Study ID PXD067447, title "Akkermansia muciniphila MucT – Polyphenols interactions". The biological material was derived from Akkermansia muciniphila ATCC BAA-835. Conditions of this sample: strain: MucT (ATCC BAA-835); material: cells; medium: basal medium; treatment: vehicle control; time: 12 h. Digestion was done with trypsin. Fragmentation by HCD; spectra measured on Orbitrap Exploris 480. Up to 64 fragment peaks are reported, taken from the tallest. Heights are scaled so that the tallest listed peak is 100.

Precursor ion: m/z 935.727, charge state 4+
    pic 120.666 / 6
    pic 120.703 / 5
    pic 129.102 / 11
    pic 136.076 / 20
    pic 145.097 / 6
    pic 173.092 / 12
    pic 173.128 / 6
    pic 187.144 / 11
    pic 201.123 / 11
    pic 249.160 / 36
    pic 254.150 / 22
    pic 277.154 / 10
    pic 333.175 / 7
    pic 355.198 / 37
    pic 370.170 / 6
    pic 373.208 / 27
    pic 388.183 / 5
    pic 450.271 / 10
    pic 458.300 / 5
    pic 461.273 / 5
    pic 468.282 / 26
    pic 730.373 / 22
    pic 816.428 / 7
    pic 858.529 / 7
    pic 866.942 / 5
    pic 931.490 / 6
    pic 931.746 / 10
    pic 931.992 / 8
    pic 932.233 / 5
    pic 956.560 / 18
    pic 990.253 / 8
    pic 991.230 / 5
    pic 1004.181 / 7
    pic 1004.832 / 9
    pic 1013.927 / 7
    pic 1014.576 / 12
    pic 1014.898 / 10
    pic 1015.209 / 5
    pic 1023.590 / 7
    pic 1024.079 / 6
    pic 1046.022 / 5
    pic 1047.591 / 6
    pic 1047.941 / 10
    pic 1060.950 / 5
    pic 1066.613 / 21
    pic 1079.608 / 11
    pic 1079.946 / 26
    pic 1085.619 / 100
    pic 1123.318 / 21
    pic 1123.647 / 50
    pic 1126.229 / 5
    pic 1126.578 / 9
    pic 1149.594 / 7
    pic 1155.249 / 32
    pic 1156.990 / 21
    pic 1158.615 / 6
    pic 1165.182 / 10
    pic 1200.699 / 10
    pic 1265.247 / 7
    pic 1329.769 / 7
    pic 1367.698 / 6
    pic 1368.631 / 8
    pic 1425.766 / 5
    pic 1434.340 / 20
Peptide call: YISDGYTLERNLPKALEYLEIARDADPESQAAK 60%
Observed mass: 3738.879 Da
What each peak is: {"y1-H2O": 129.102, "imm(Y)": 136.076, "y3^2+": 145.097, "y2-NH3": 201.123, "a2": 249.160, "b2": 277.154, "y7": 730.373, "b26^3+": 1004.181, "y30^3+": 1126.229, "y31^3+": 1155.249}